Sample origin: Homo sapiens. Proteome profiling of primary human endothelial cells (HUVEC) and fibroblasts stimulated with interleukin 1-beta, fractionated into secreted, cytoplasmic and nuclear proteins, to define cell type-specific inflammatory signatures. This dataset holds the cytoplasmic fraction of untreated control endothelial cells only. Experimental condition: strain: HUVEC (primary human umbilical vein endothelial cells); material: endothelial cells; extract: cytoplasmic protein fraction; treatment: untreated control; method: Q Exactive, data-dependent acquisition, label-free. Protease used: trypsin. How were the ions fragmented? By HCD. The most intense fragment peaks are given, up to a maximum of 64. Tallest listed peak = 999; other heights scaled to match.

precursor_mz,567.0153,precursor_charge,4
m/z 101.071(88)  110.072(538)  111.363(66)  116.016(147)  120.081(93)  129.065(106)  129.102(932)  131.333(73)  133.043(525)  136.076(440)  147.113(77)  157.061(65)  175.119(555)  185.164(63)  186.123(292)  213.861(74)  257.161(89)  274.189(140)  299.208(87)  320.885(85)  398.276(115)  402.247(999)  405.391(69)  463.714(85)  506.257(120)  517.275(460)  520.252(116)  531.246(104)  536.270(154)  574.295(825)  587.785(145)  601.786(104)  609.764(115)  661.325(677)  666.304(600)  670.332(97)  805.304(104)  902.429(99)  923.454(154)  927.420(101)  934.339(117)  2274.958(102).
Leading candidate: IGKVDC(+57.02)TQHYELC(+57.02)SGN(+0.98)QVR
Probability correct: 95%
Lower-ranked matches: IGKVDC(+57.02)TQHYELC(+57.02)SGNQ(+0.98)VR, probability 5%
Same sequence; the site is what is uncertain.
PTMs: carbamidomethylation on C6, carbamidomethylation on C13 and deamidation on N16
Molecular formula: C93H149N29O33S2
Theoretical neutral mass: 2264.0314 Da
Precursor error: +0.3 ppm
Explained intensity: 68%
Bond coverage: 12 of 18
Observed mass: 2264.032 Da
Order not shown by the fragments: I1-K3, D5-Q8, L12-C13
Fragment annotation (top candidate):
  101.071 imm. Q
  110.072 imm. H
  133.043 imm. C(cam)
  136.076 imm. Y
  175.119 y1+
  186.123 int GK
  257.161 y2-NH3+
  274.189 y2+
  299.208 b3+
  398.276 b4+
  402.247 y3+
  517.275 y4+
  520.252 b9++
  574.295 y5+
  601.786 b10++
  661.325 y6+
  666.304 b11++
  902.429 b8+